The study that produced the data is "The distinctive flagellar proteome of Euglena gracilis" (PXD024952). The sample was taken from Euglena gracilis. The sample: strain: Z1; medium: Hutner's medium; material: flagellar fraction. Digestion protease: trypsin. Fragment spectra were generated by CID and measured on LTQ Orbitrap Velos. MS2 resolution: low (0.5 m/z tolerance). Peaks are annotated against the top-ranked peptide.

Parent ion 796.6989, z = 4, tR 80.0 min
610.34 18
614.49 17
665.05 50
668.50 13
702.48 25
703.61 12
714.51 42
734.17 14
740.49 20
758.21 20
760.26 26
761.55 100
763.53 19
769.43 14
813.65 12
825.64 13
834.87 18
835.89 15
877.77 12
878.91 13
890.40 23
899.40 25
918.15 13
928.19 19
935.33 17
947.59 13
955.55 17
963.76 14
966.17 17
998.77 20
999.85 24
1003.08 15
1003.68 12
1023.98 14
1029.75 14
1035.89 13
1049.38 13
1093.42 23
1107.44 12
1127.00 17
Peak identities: 665.05 is y12++; 702.48 is y6 or b6-H2O; 714.51 is y13++; 813.65 is y7-NH3 or b14-H2O++; 899.40 is y16++; 998.77 is y9; 1029.75 is b18++ or b9-NH3; 1127.00 is y20++ or y10
Peptide: QHN[+0.9840]IPELVNDLIQQLVTTKPAQPVAFLR [speculative, 25%]; alternatively QHNIPELVN[+0.9840]DLIQQLVTTKPAQPVAFLR [speculative, 20%]; alternatively QHNIPELVNDLIQQLVTTKPAQPVAFLR at M+1 [speculative, 15%]; alternatively Q[+0.9840]HNIPELVNDLIQQLVTTKPAQPVAFLR [speculative, 10%]